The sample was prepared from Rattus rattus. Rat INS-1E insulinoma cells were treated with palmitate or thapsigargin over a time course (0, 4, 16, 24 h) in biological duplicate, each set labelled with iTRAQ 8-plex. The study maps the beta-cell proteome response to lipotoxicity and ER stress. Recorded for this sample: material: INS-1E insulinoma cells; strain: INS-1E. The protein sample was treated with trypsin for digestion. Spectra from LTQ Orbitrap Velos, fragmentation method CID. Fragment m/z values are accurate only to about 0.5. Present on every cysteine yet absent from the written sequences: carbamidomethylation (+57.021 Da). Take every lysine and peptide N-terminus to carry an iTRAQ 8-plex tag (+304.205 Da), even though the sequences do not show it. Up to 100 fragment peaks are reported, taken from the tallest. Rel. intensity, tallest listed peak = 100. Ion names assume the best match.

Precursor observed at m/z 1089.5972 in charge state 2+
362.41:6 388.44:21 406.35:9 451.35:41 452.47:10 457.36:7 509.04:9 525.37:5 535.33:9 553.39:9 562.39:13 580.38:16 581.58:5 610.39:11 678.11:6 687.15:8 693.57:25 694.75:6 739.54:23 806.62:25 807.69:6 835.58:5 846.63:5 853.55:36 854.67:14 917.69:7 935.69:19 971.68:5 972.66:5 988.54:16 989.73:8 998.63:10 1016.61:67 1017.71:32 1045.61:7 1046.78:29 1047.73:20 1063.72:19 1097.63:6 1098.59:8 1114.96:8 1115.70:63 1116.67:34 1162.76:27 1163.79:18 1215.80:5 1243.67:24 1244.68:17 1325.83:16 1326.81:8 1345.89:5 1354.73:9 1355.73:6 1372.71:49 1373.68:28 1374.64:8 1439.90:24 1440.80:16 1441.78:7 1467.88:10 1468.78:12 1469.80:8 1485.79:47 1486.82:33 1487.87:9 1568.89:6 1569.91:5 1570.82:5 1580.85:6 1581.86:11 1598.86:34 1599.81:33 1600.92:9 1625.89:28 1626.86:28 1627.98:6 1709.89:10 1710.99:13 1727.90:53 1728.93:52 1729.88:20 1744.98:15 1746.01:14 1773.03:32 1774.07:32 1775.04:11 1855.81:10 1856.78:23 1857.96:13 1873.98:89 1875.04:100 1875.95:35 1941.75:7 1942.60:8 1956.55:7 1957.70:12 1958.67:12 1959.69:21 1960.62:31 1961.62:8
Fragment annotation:
y1 +K	451.35
y2 +E	580.38
y3 +L	693.57
y4 +L	806.62
y5 +E	935.69
y6 +Q	1063.72
y7 +V	1162.76
y8 +Y	1325.83
y9 +N	1439.90
y10 +E	1568.89
y11 +G	1625.89
y12 +F	1773.03
b1 +T	406.35
b2 +F	553.39
b3 +G	610.39
b4 +E	739.54
b5 +N	853.55
b6 +Y	1016.61
b7 +V	1115.70
b8 +Q	1243.67
b9 +E	1372.71
b10 +L	1485.79
b11 +L	1598.86
b12 +E	1727.90
y2-H2O	562.39
y5-H2O	917.69
y6-H2O	1045.61
b2-H2O	535.33
b5-H2O	835.58
b6-H2O	998.63
b7-H2O	1097.63
b7-NH3	1098.59
b9-H2O	1354.73
b10-H2O	1467.88
b10-NH3	1468.78
b11-H2O	1580.85
b11-NH3	1581.86
b12-H2O	1709.89
b12-NH3	1710.99
a2	525.37
a6	988.54
a11	1570.82
y1 13C	452.47
y3 13C	694.75
y4 13C	807.69
b5 13C	854.67
b6 13C	1017.71
b7 13C	1116.67
y7 13C	1163.79
b8 13C	1244.68
y8 13C	1326.81
b9 13C	1373.68
y9 13C	1440.80
b10-NH3 13C	1469.80
b10 13C	1486.82
y10 13C	1569.91
b11 13C	1599.81
y11 13C	1626.86
b12 13C	1728.93
y12 13C	1774.07
Candidate peptides:
1. TFGENYVQELLEK, probability 99%
Mods: only the fixed ones
Calculated mass: 2177.1830 Da
Matched intensity: 66%
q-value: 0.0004
From protein: Pyridoxal phosphate homeostasis protein (Plpbp, A0ABK0LN13)
Location: 64-76
Observed mass: 2177.180 Da
Order not shown by the fragments: none